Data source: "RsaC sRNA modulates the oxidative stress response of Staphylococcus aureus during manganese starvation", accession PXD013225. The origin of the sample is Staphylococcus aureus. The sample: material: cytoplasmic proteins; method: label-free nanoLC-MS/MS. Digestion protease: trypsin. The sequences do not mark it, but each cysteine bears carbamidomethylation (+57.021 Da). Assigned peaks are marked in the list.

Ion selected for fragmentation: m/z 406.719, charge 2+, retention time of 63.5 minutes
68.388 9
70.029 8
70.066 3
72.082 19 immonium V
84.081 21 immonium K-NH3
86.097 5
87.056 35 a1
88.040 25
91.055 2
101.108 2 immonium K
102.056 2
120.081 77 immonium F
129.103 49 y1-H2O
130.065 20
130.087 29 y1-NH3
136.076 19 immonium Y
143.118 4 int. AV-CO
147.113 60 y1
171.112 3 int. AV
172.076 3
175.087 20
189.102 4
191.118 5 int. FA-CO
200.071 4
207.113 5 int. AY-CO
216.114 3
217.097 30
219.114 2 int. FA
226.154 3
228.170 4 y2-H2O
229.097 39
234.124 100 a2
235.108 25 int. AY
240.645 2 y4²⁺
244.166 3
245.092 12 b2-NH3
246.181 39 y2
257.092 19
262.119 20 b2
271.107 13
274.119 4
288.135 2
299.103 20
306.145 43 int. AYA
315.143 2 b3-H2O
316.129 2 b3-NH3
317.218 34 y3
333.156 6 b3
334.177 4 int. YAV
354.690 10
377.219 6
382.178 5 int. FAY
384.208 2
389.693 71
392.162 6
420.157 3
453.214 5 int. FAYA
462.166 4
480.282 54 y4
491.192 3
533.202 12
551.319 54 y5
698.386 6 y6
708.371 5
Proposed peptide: NFAYAVK
P(correct): 99%
Molecular formula: C39H57N9O10
Calculated monoisotopic mass: 811.4228 Da
Intensity explained: 67%
Bonds covered: 6 of 6
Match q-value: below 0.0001
Protein: Large ribosomal subunit protein uL10 (rplJ, P66048)
Position in protein: 149-155
Protein's organism: Staphylococcus aureus